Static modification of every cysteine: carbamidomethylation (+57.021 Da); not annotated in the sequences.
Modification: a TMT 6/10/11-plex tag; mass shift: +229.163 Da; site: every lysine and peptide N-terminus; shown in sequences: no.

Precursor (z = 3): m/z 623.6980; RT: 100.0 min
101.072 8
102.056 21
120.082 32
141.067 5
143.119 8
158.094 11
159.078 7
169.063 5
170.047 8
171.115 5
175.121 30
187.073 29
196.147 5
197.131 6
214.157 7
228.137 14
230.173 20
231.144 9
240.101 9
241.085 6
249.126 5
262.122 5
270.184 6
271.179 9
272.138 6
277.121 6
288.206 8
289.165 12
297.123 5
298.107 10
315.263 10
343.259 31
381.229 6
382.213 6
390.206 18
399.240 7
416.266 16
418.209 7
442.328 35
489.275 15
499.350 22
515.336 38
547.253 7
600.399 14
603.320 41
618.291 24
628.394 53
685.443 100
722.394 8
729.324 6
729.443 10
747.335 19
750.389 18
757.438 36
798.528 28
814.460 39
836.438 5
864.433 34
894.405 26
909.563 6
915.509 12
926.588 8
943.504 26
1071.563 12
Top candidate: LVGEEGEQLGIVQLR
Confidence: secure, 99%
Other contenders: nothing close
Modifications: only the fixed ones
Theoretical neutral mass: 1868.0570 Da
Error: +8.1 ppm
Matched intensity: 65%
Cleavages seen: 13 of 14
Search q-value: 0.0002
Ion assignments: y6 = 685.44, b4 = 628.39, b6 = 814.46, y4 = 515.34, b5 = 757.44, b2 = 442.33, b1 = 343.26, y1 = 175.12, int(GE) = 187.07, y7 = 798.53, b7 = 943.50, b3 = 499.35, imm. E = 102.06, intact tag = 230.17, y3 = 416.27, a4 = 600.40, int(VQ) = 228.14, b8 = 1071.56, a7 = 915.51, y1-NH3 = 158.09, a1 = 315.26, a5 = 729.44, y2-NH3 = 271.18, imm. Q = 101.07, y2 = 288.21, int(LG-CO) = 143.12, y8 = 926.59, int(GE-CO) = 159.08, y3-NH3 = 399.24, y8-NH3 = 909.56, int(GIV) = 270.18, int(GE-H2O) = 169.06, int(LG) = 171.12

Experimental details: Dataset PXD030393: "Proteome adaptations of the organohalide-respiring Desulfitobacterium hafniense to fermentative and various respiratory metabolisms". Sample from Desulfitobacterium hafniense DCB-2. Digestion was done with trypsin. The instrument was Orbitrap Fusion Lumos, and the fragmentation method was HCD.